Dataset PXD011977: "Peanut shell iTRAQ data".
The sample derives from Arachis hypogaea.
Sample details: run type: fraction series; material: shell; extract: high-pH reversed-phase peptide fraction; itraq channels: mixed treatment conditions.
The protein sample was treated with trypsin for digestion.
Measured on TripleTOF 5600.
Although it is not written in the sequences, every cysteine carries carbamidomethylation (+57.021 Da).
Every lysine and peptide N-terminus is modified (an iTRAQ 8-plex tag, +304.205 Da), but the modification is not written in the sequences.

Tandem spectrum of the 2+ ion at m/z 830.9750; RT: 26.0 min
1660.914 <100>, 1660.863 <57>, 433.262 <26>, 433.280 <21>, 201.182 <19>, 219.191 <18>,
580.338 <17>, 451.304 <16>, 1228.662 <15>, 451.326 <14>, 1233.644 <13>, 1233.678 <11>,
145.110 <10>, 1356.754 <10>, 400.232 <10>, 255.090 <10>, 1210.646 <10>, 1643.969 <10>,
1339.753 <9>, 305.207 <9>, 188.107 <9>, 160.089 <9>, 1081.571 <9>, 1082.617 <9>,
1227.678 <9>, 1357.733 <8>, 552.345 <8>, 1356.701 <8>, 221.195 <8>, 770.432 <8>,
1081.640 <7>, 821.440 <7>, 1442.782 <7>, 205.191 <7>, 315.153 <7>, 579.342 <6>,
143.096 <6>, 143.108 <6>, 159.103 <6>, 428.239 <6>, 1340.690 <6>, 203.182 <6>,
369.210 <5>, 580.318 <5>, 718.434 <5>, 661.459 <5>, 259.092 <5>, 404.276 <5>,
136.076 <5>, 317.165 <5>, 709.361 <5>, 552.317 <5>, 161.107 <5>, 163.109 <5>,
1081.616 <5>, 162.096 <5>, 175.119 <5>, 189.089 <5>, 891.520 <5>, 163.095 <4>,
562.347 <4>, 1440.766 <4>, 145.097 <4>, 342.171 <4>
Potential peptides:
1) QFPTIGFDK [99%]
PTMs: only the fixed ones; Chemical formula: C64[13C]14H121N17[15N]2O20; Calculated monoisotopic mass: 1659.9446 Da; Precursor error: -5.5 ppm; Matched intensity: 12%; Bond coverage: 3 of 8; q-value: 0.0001; Residues the ladder does not order: Q1-F2, P3-I5, G6-D8
Marked peaks:
433.262  y5-H2O^2+
552.345  a2
580.338  b2
770.432  y4
891.520  b5
1081.616  y7
1210.646  b8